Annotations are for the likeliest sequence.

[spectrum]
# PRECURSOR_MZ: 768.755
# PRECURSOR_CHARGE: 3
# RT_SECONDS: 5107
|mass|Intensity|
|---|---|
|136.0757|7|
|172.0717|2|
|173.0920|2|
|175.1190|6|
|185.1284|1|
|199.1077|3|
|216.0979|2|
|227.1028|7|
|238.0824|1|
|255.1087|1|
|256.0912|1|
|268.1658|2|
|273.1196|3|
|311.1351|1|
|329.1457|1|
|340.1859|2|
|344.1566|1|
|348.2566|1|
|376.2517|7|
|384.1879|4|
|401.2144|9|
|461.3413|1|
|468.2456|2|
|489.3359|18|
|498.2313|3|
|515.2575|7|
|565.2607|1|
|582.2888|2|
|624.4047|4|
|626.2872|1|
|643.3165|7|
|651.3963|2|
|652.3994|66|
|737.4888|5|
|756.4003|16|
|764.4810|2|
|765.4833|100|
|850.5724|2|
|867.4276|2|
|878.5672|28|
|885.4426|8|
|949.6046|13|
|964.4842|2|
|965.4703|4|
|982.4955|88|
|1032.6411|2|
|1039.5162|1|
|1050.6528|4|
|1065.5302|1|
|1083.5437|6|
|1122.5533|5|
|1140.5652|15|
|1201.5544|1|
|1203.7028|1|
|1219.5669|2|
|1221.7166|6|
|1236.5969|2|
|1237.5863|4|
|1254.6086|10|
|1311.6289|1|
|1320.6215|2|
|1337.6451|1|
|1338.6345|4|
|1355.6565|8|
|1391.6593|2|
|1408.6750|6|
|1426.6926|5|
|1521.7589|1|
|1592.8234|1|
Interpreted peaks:
- y1, 175.1190
- y3, 401.2144
- y4, 515.2575
- y5, 643.3165
- y6, 756.4003
- y7, 885.4426
- y8, 982.4955
- y9, 1083.5437
- y10, 1140.5652
- y11, 1254.6086
- y12, 1355.6565
- y13, 1426.6926
- b1, 376.2517
- b2, 489.3359
- b3, 652.3994
- b4, 765.4833
- b5, 878.5672
- b6, 949.6046
- b7, 1050.6528
- b9, 1221.7166
- y3-17, 384.1879
- y4-17, 498.2313
- y5-17, 626.2872
- y7-18, 867.4276
- y8-18, 964.4842
- y8-17, 965.4703
- y9-18, 1065.5302
- y10-18, 1122.5533
- y11-18, 1236.5969
- y11-17, 1237.5863
- y12-18, 1337.6451
- y12-17, 1338.6345
- y13-18, 1408.6750
- y14-18, 1521.7589
- b7-18, 1032.6411
- b9-18, 1203.7028
- a1, 348.2566
- a2, 461.3413
- a3, 624.4047
- a4, 737.4888
- a5, 850.5724
- int(NG), 172.0717
- int(AT), 173.0920
- int(IA), 185.1284
- int(TP), 199.1077
- int(TN), 216.0979
- int(PE), 227.1028
- int(TNG-18), 255.1087
- int(TNG), 273.1196
- int(PEL), 340.1859
- int(ATNG), 344.1566
- int(PELQ), 468.2456
- int(PELQN), 582.2888
- immonium Y, 136.0757
Assignment: [+304.2071]-ALYLIATNGTPELQNPER [0.99]
Modifications: a TMTpro tag on the N-terminus; Elemental formula: C96[13C]7H167N25[15N]2O32; Monoisotopic mass: 2303.2446 Da; Share of listed intensity explained: 96%; Backbone bonds with an ion: 16 of 17; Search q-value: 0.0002; Taxon: Rattus norvegicus; Neutral mass: 2303.243 Da

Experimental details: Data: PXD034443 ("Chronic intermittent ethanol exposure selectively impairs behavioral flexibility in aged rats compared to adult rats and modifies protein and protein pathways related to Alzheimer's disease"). This one is from Rattus norvegicus. Recorded for this sample: material: hippocampus; time: young adult (8 weeks old at start); tmt mix: ethanol gavage and water gavage rats; fraction: 11. Enzyme: trypsin. Measurements were performed with Q Exactive HF as the instrument.